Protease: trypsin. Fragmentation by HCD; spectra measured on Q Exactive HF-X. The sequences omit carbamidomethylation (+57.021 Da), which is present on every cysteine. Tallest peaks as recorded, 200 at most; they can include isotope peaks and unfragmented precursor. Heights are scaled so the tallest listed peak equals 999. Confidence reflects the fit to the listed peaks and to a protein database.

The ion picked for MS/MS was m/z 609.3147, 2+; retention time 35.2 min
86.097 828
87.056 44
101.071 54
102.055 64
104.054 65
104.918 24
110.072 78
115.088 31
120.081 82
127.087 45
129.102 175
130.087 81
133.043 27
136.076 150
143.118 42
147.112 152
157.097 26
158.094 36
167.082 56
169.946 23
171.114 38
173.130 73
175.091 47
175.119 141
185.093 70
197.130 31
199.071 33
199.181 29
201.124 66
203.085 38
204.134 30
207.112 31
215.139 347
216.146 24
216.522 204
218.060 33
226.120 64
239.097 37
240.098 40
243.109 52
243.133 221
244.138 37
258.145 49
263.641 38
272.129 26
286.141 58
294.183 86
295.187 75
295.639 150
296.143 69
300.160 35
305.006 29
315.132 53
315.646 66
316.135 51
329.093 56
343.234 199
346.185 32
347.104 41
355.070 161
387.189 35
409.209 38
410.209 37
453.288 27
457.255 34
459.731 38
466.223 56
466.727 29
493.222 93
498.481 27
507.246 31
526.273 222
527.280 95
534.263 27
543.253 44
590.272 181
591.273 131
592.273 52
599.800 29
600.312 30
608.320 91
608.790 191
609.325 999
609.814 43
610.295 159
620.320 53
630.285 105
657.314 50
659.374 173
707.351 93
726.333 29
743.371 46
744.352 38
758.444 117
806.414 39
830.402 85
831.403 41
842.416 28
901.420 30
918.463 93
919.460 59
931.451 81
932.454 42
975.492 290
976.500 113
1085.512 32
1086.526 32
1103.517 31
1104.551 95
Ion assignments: 86.097 immonium L/I; 215.139 a2; 975.492 y9; 243.133 b2; 343.234 y3; 129.102 y1-H2O; 659.374 y6; 147.112 y1; 758.444 y7; 976.500 y9+i; 1104.551 y10; 918.463 y8; 130.087 y1-NH3; 102.055 immonium E; 919.460 y8+i; 329.093 internal EGC-H2O; 101.071 immonium Q; 347.104 internal EGC; 459.731 y8(2+); 244.138 b2+i; 300.160 b3; 600.312 precursor-H2O(2+); 133.043 immonium C(cam)
First choice: IEGCVSTQPVK
P(correct): 99%
Other contenders: none found
Mods: only the fixed ones
Chemical formula: C51H88N14O18S
Calculated monoisotopic mass: 1216.6122 Da
Error: +2.2 ppm
Intensity explained: 35%
Bond coverage: 7 of 10
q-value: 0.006